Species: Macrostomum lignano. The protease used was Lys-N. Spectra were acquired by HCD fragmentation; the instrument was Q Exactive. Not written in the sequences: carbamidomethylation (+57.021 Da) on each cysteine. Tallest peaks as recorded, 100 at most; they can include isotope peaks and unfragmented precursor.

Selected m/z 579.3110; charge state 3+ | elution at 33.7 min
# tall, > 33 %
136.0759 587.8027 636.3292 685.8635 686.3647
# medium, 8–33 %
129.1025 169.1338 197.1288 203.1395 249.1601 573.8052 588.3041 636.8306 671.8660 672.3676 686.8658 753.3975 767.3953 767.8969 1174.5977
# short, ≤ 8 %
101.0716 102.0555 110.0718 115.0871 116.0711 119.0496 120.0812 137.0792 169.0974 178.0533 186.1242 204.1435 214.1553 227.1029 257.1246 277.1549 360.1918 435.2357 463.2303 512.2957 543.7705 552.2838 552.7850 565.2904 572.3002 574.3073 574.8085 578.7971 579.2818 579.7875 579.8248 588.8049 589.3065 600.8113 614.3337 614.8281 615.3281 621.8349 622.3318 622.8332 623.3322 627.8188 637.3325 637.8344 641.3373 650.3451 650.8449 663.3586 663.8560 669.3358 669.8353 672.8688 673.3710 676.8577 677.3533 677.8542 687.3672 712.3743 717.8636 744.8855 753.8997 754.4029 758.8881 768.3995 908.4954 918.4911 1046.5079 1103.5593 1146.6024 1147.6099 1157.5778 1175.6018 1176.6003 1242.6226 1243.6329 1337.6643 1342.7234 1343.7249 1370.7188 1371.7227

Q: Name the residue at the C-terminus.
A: Alanine, symbol A.

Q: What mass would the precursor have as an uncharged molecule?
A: Multiplying (m/z − 1.00728) by 3 gives a neutral mass of 1734.911 Da.

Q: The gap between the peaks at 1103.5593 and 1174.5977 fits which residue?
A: That is a gap of 71.0384, so it matches alanine (A) (residue mass 71.0371).

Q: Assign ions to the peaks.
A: y2 203.1395 | b2 186.1242 | b4 463.2303 | b11 1103.5593 | b11(2+) 552.2838 | b12 1174.5977 | b12(2+) 587.8027 | b13(2+) 636.3292 | b14 1370.7188 | b14(2+) 685.8635 | b15(2+) 767.3953 | b2-NH3 169.0974 | b11-NH3(2+) 543.7705 | b12-NH3 1157.5778 | b13-NH3(2+) 627.8188 | b14-H2O(2+) 676.8577 | b14-NH3(2+) 677.3533 | b15-NH3(2+) 758.8881 | a4 435.2357 | a12 1146.6024 | a14 1342.7234 | internal-PV-CO 169.1338 | internal-PV 197.1288 | internal-YL-CO 249.1601 | internal-GAGA 257.1246 | internal-YL 277.1549 | internal-PVY 360.1918 | Imm-E 102.0555 | Imm-Y 136.0759 | Imm-Y isotope 137.0792 | y2 isotope 204.1435 | b11(2+) isotope 552.7850 | b12(2+) isotope 588.3041 | b12(2+) 2nd isotope 588.8049 | b12(2+) 3rd isotope 589.3065 | b13(2+) isotope 636.8306 | b13(2+) 2nd isotope 637.3325 | b13(2+) 3rd isotope 637.8344 | b14-NH3(2+) isotope 677.8542 | b14(2+) isotope 686.3647 | b14(2+) 2nd isotope 686.8658 | b14(2+) 3rd isotope 687.3672 | b15(2+) isotope 767.8969 | b15(2+) 2nd isotope 768.3995 | a12 isotope 1147.6099 | b12 isotope 1175.6018 | b12 2nd isotope 1176.6003 | a14 isotope 1343.7249 | b14 isotope 1371.7227

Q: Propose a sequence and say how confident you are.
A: {"KGNYAERVGAGAPVYLA": "99%"}

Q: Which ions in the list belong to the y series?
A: y2.

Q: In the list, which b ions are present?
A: b2, b4, b11, b12, b13, b14 and b15.